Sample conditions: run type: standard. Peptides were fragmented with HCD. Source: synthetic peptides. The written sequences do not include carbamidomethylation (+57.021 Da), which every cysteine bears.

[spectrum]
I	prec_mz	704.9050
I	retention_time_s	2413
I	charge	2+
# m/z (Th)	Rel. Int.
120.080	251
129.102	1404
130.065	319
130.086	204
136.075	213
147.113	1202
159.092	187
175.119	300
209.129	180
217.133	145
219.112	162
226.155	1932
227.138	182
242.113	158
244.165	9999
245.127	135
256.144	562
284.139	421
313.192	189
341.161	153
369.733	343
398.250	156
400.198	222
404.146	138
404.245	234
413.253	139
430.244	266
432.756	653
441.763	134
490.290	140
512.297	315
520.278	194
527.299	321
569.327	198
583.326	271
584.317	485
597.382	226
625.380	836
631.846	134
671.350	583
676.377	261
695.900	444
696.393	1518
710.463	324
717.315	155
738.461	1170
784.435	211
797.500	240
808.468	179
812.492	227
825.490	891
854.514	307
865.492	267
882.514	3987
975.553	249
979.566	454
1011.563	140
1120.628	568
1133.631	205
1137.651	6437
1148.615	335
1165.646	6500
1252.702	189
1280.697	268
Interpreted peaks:
y1+ +K	147.113
y2+ +P	244.165
y3+ +W	430.244
y4+ +P	527.299
y5+ +G	584.317
y6+ +S	671.350
y7+ +L	784.435
y9+ +NL	1011.563
y11+ +LQ	1252.702
b3+ +RLQ	398.250
b4+ +N	512.297
b5+ +L	625.380
b6+ +L	738.461
b6++	369.733
b7+ +S	825.490
b7++	413.253
b8+ +G	882.514
b8++	441.763
b9+ +P	979.566
b9++	490.290
b10+ +W	1165.646
b10++	583.326
b11++ +P	631.846
y1-H2O+	129.102
y1-NH3+	130.086
y2-H2O+	226.155
y2-NH3+	227.138
b7-NH3+	808.468
b7-H2O++	404.245
b8-NH3+	865.492
b8-H2O++	432.756
b10-NH3+	1148.615
a5+	597.382
a6+	710.463
a7+	797.500
a8+	854.514
a10+	1137.651
p-H2O++	695.900
p-NH3++	696.393
internal-SGP	242.113
internal-PW-CO	256.144
internal-PW	284.139
internal-GPW	341.161
immonium W	159.092
Proposed sequence: RLQNLLSGPWPK
Match confidence: confident, 99%
Other candidates: none close
PTMs: none; Formula: C65H105N19O16; Matched intensity: 91%; Cleavages seen: 10 of 11